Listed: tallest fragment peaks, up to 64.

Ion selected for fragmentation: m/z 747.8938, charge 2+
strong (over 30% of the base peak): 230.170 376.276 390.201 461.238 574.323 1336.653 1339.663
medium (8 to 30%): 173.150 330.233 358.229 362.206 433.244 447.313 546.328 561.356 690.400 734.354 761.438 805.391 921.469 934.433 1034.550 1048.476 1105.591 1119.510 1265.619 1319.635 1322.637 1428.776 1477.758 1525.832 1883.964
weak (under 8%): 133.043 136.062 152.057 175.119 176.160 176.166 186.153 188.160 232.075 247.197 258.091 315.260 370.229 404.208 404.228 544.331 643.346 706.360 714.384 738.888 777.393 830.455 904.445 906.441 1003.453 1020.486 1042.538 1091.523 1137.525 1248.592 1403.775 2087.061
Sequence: [TMT6plex]-C[Carbamidomethyl]ALC[Carbamidomethyl]AENAK[TMT6plex] (very high, 99%)
Theoretical neutral mass: 1493.7736 Da; Precursor error: -0.4 ppm; Share of listed intensity explained: 62%; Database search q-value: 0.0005; Protein's organism: Homo sapiens; Residues the ladder does not order: none
Annotated peaks: 230.170 (tag ion), 390.201 (b1), 461.238 (b2), 376.276 (y1), 574.323 (b3), 921.469 (y6), 734.354 (b4), 561.356 (y3), 934.433 (b6), 1048.476 (b7), 1105.591 (y8), 447.313 (y2), 761.438 (y5), 362.206 (a1), 805.391 (b5), 1034.550 (y7), 690.400 (y4), 433.244 (a2), 1119.510 (b8), 546.328 (a3), 738.888 (prec-H2O(2+)), 706.360 (a4), 906.441 (a6), 904.445 (y6-NH3), 232.075 (internal C[Carbamidomethyl]A), 1020.486 (a7), 544.331 (y3-NH3), 777.393 (a5), 1091.523 (a8), 133.043 (C(cam) immonium)

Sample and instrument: Material from Homo sapiens was analysed. The sample: material: esophageal biopsy; multiplexed: Barrett's esophagus, paired adjacent normal and non-Barrett's control biopsies. Digestion: trypsin. Instrument: Q Exactive HF-X. Fragment m/z values are singly charged equivalents where a charge could be assigned, and as recorded otherwise.